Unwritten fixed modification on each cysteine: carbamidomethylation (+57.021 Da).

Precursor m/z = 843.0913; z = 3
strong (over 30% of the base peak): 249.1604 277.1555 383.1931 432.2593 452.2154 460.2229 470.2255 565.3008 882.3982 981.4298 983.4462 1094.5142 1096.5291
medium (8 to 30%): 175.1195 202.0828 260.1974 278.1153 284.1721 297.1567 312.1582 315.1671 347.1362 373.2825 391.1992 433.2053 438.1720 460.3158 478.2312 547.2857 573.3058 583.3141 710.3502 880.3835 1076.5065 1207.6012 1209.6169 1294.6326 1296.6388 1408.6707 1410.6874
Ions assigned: 202.0828 = a2; 284.1721 = y2; 438.1720 = b4; 1408.6707 = b13-NH3
Assignment: DNAHLLDGLLPEHEKDAFLDHK
Estimated probability: 0.60
Other contenders: none found
Observed mass: 2526.252 Da
Probably mixed in: LYNSILTGDYDSAVR (2+, m/z 843.92): 175.1195 = y1; 277.1555 = b2; 391.1992 = b3; 432.2593 = y4; 478.2312 = b4; 547.2857 = y5; 710.3502 = y6; 882.3982 = y8; 983.4462 = y9; 1096.5291 = y10; 1209.6169 = y11; 1296.6388 = y12; 1410.6874 = y13

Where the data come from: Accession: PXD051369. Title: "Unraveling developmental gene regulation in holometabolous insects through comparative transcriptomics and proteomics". The sample originates from Bombyx mori. Experimental condition: material: whole animal; time: pupa, day 3 post-pupation; stage: pupa. The sample was digested using trypsin. The mass spectrometer used was Orbitrap Exploris 480, with HCD as the fragmentation method.